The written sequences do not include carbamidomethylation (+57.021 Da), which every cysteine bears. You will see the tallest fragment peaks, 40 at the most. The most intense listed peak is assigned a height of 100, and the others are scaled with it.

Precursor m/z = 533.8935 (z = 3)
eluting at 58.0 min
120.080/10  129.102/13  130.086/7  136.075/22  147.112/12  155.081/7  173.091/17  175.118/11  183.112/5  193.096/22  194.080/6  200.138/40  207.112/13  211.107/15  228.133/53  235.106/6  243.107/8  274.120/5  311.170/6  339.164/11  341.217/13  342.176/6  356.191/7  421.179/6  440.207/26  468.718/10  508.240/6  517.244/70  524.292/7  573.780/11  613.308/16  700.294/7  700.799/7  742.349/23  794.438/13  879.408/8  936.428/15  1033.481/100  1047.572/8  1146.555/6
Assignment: AEDEEEINAELTAK with a calcium ion in place of two protons (+37.947 Da); the site is not settled
How sure: uncertain
Fragment ions: 200.138 y2-H2O, 173.091 a2, 129.102 y1-H2O, 147.112 y1, 130.086 y1-NH3, 700.799 y12^2+ isotope, 700.294 y12^2+

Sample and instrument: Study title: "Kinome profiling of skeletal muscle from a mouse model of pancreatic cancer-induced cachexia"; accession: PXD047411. The sample derives from Mus musculus. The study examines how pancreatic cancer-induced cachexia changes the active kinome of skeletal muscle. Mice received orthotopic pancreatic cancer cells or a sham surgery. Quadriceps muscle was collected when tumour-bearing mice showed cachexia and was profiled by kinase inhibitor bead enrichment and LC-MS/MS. Sample details: strain: C57BL/6J; material: quadriceps muscle; extract: multiplexed kinase inhibitor bead enrichment. Proteins were cut into peptides with trypsin. Mass spectrometer Q Exactive HF, fragmentation HCD.